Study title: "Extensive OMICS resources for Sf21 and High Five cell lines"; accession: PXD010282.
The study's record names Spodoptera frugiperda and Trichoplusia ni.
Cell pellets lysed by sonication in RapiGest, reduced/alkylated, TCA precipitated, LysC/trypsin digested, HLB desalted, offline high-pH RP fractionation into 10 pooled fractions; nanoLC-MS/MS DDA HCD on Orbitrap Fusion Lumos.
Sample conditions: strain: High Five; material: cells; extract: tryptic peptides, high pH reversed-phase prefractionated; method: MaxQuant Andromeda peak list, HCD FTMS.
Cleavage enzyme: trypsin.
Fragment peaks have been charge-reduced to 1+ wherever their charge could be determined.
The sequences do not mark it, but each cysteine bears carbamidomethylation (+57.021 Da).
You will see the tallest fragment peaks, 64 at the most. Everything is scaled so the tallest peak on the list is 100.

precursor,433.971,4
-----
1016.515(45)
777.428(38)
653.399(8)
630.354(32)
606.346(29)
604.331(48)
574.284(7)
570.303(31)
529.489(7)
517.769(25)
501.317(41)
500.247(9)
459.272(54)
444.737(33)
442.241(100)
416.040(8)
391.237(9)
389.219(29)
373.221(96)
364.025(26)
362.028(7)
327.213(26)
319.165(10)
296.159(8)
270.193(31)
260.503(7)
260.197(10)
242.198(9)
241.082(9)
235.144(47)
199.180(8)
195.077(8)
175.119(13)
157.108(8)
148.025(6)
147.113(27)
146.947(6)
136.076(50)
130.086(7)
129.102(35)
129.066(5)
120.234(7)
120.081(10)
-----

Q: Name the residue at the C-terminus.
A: R, that is, arginine.

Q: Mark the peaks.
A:
120.081 F immonium
157.108 y1-18
175.119 y1
242.198 a2
270.193 b2
327.213 b3
373.221 y3
389.219 y6^2+
442.241 b4
444.737 y7-17^2+
501.317 y4
517.769 y8^2+
570.303 b5
630.354 y5
777.428 y6
1016.515 y8-18

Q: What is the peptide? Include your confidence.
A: RIGDQEEQFEKPTR - almost certain

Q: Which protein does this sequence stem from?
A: DNA-directed RNA polymerase subunit beta (LOC118273727, A0A2H1WJP6, Spodoptera frugiperda), residues 822 to 835 (other genes whose proteins hold it: 1).

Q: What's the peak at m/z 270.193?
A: That peak, m/z 270.193, is b2: the first 2 residues (RI), charge 1+.

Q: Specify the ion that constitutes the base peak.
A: m/z 442.241 is identified as b4, representing the first 4 residues (RIGD), charge 1+.